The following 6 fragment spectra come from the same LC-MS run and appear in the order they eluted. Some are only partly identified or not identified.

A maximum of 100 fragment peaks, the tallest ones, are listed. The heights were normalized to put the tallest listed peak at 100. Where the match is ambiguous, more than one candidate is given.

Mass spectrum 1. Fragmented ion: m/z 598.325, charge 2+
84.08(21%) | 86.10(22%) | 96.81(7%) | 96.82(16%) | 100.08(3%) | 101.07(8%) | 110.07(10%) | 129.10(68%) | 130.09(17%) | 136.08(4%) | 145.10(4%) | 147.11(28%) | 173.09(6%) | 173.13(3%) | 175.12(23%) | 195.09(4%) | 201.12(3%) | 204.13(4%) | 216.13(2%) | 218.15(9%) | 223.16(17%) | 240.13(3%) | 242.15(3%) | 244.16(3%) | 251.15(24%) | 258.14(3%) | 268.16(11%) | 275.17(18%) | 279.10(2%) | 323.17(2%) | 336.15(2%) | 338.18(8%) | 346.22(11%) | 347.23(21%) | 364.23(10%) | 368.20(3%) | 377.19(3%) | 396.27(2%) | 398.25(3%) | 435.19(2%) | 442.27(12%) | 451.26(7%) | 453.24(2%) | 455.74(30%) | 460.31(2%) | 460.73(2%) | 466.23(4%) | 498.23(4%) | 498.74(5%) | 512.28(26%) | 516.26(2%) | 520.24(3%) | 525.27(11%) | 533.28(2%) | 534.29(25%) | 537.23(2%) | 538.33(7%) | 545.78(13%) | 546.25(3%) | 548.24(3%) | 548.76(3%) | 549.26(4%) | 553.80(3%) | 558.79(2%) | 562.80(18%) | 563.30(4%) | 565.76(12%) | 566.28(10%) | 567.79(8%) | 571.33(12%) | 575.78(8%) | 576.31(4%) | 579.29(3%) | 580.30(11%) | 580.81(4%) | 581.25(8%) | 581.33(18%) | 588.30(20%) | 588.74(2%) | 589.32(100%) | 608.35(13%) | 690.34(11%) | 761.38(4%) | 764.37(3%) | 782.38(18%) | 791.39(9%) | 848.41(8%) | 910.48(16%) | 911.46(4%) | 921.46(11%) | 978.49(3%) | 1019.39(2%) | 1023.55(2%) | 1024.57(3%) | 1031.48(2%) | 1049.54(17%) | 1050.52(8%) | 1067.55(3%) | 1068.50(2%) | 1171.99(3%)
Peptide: ATIKH(+57.02)PSEGAK (medium, 75%)
Peaks accounted for:
- 147.11: y1
- 218.15: y2
- 275.17: y3
- 588.30: y6
- 782.38: y7
- 910.48: y8
- 455.74: y8²⁺
- 1023.55: y9
- 512.28: y9²⁺
- 562.80: y10²⁺
- 173.09: b2
- 608.35: b5
- 921.46: b8
- 978.49: b9
- 1049.54: b10
- 525.27: b10²⁺
- 129.10: y1-H2O
- 130.09: y1-NH3
- 201.12: y2-NH3
- 258.14: y3-NH3
- 764.37: y7-H2O
- 553.80: y10-H2O²⁺
- 268.16: b3-H2O
- 396.27: b4-H2O
- 516.26: b10-H2O²⁺
- 145.10: a2
- 589.32: prec-H2O²⁺
- 84.08: imm. K-NH3
- 86.10: imm. L/I
- 110.07: imm. H

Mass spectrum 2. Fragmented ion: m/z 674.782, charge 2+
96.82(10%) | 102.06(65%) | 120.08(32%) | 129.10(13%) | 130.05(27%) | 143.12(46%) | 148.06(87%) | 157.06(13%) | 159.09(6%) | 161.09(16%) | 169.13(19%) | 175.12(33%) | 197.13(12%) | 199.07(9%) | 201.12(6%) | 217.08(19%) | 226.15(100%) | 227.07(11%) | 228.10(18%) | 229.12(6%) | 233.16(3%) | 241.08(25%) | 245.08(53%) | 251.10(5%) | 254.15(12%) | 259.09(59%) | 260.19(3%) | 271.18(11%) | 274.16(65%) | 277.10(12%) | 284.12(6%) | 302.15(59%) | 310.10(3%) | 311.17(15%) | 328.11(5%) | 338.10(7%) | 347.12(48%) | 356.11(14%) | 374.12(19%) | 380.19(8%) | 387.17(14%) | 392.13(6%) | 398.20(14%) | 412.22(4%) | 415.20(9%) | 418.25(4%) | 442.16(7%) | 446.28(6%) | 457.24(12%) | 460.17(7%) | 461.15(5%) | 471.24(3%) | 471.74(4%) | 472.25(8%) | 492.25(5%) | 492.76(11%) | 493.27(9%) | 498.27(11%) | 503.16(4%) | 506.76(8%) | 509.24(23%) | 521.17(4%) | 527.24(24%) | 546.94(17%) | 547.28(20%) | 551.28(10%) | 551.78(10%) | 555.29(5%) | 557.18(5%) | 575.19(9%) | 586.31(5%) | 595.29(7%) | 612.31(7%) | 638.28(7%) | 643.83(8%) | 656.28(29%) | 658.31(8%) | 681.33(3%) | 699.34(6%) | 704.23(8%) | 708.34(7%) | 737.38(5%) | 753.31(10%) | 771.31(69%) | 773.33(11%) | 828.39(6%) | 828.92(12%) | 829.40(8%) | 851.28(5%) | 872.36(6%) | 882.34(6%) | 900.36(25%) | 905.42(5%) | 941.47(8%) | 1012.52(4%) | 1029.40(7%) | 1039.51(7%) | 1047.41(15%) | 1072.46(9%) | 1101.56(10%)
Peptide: LM(+57.02)PVGGSEEDEE (very low, 35%); alternatively (+57.02)-LMPVGGSEEDEE (very low, 35%)
The peaks do not settle the modification site.
Peaks accounted for, taking the likeliest candidate:
- 148.06: y1
- 277.10: y2
- 392.13: y3
- 521.17: y4
- 851.28: y8
- 1047.41: y10
- 302.15: b2
- 498.27: b4
- 555.29: b5
- 612.31: b6
- 699.34: b7
- 828.39: b8
- 1072.46: b10
- 130.05: y1-H2O
- 259.09: y2-H2O
- 374.12: y3-H2O
- 503.16: y4-H2O
- 1029.40: y10-H2O
- 681.33: b7-H2O
- 274.16: a2
- 254.15: internal PVG
- 311.17: internal PVGG
- 398.20: internal PVGGS
- 527.24: internal PVGGSE
- 102.06: imm. E

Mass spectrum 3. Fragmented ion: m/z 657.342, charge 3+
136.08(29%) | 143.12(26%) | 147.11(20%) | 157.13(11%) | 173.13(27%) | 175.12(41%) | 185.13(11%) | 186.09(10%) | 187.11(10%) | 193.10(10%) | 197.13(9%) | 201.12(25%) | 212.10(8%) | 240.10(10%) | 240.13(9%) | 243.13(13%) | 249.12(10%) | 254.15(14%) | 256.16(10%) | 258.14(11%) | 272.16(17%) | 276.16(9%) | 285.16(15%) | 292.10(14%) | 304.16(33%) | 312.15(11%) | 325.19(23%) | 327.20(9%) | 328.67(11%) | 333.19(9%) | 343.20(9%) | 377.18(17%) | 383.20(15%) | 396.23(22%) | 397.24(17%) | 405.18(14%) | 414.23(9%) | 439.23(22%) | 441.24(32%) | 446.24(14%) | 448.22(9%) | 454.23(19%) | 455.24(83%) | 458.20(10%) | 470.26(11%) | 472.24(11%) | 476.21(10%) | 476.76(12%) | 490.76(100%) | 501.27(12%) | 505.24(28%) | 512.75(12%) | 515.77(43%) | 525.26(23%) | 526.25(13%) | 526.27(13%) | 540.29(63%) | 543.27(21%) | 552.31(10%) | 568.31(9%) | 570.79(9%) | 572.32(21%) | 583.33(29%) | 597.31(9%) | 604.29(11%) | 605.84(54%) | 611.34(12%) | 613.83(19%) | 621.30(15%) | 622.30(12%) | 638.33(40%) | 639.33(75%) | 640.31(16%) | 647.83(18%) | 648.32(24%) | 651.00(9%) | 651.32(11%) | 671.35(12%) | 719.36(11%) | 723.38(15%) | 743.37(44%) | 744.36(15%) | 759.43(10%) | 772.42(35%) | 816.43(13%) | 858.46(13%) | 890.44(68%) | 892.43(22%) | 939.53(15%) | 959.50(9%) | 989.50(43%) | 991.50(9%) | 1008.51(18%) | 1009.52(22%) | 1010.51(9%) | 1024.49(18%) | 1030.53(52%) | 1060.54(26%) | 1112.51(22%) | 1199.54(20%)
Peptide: RVIAC(+57.02)ATHAVFSPPASER at M+1 (high, 99%)
Explained intensity: 34%; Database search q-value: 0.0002
Peaks accounted for:
- 175.12: y1
- 304.16: y2
- 328.67: y6²⁺
- 743.37: y7
- 890.44: y8
- 989.50: y9
- 1060.54: y10
- 772.42: b7
- 455.24: b8²⁺
- 490.76: b9²⁺
- 540.29: b10²⁺
- 613.83: b11²⁺
- 638.33: y6-H2O
- 446.24: b8-H2O²⁺
- 651.00: prec-H2O³⁺
- 639.33: y6-H2O iso1

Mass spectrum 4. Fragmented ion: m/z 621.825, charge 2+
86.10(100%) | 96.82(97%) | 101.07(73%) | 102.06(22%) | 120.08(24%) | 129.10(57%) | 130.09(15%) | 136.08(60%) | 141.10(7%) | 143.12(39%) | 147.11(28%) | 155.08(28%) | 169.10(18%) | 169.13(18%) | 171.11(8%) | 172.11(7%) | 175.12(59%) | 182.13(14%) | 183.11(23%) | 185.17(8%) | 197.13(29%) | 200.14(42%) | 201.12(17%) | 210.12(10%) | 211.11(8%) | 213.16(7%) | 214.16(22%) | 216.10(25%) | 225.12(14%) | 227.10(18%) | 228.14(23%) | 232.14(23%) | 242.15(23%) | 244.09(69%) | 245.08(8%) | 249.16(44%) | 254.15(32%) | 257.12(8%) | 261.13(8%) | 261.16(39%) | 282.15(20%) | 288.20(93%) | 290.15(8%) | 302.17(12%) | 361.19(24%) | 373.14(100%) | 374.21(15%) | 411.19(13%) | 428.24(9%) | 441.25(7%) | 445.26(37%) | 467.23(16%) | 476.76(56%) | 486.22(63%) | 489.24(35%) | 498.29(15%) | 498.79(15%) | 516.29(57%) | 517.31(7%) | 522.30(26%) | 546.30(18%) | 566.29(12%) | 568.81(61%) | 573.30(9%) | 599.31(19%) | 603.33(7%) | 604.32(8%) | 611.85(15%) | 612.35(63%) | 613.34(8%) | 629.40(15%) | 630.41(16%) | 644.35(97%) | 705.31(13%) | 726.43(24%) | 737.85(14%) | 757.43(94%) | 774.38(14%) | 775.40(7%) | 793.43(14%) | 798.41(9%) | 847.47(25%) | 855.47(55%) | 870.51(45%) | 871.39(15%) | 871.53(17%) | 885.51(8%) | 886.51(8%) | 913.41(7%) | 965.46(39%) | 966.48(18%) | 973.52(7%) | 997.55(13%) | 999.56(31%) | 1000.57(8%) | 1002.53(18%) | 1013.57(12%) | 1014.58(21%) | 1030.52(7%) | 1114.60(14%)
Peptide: (+57.02)-ADELLQAAAQR (medium, 70%)
Peaks accounted for:
- 175.12: y1
- 374.21: y3
- 516.29: y5
- 644.35: y6
- 757.43: y7
- 870.51: y8
- 999.56: y9
- 244.09: b2
- 373.14: b3
- 486.22: b4
- 599.31: b5
- 101.07: a1
- 216.10: a2
- 86.10: imm. L/I
- 102.06: imm. E

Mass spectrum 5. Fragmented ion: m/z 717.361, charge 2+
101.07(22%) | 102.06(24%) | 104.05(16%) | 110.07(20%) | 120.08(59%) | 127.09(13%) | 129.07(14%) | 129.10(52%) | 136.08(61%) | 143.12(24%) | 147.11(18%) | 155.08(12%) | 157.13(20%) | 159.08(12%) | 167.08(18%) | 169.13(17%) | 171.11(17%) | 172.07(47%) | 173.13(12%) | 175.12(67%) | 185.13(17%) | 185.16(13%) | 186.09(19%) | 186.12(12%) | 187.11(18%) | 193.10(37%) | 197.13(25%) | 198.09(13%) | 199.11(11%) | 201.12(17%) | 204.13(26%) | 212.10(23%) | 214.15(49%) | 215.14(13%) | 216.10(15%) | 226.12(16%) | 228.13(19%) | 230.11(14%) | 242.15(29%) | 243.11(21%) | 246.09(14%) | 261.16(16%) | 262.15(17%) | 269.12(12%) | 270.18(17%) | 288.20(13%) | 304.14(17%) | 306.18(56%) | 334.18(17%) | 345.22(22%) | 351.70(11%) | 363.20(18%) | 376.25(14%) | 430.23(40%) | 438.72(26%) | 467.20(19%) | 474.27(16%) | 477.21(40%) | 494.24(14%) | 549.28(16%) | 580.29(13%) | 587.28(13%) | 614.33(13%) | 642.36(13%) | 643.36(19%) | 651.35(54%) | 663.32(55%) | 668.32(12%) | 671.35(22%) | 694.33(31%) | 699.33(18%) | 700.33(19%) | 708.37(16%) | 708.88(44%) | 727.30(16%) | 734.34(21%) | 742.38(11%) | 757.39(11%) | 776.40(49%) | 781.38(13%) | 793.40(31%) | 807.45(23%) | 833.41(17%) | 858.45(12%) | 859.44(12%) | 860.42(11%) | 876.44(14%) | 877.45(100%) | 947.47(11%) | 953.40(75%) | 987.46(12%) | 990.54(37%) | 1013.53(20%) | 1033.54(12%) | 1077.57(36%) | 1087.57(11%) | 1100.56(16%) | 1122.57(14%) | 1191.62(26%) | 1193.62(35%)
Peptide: GNANSLTINWTSR (high, 99%)
Explained intensity: 22%; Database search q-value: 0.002; Specificity: one end was not made by the enzyme
Peaks accounted for:
- 175.12: y1
- 262.15: y2
- 363.20: y3
- 549.28: y4
- 663.32: y5
- 776.40: y6
- 877.45: y7
- 990.54: y8
- 1077.57: y9
- 1191.62: y10
- 172.07: b2
- 243.11: b3
- 859.44: y7-H2O
- 860.42: y7-NH3

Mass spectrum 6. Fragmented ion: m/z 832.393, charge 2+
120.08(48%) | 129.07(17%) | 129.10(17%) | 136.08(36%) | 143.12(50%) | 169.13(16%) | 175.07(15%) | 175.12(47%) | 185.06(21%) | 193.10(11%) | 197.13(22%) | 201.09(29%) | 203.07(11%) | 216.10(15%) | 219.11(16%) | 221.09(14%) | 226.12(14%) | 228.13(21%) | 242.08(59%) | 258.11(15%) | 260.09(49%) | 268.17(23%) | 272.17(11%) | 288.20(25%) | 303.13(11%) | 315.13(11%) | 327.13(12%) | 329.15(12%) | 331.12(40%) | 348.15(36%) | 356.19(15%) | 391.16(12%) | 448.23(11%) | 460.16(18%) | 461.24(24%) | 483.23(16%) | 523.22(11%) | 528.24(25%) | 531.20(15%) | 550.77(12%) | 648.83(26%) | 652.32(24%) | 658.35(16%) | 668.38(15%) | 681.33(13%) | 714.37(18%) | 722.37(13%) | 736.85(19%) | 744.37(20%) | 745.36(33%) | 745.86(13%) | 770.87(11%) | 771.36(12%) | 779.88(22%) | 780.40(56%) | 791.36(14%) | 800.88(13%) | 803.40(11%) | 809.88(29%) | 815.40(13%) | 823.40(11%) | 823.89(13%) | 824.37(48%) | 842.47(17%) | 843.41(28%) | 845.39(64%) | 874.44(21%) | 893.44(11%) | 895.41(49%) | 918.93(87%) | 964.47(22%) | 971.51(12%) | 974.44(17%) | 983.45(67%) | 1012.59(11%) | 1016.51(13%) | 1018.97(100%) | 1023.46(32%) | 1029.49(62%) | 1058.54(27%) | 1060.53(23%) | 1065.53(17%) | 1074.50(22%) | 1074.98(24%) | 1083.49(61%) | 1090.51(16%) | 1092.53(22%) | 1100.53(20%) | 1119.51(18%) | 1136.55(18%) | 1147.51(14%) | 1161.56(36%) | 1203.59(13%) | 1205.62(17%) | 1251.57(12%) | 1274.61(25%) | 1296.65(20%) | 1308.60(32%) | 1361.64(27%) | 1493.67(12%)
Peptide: (+57.02)-LGQGDLQAGDGFAAMR (fairly high, 85%)
Explained intensity: 19%; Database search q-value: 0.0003
Peaks accounted for:
- 175.12: y1
- 448.23: y4
- 652.32: y6
- 824.37: y8
- 895.41: y9
- 1023.46: y10
- 1136.55: y11
- 1251.57: y12
- 1308.60: y13
- 1493.67: y15
- 228.13: b2
- 356.19: b3
- 528.24: b5
- 143.12: a1
- 823.40: prec-H2O²⁺
- 120.08: imm. F
- 823.89: prec-H2O²⁺ iso1

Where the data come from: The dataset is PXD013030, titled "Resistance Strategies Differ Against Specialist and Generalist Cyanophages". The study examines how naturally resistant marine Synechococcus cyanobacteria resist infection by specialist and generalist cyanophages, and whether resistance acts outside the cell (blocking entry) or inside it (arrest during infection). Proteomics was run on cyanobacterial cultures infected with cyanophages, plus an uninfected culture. Sample details: organism: Synechococcus; treatment: uninfected. The digesting enzyme was trypsin. Fragmentation: HCD; instrument: Q Exactive.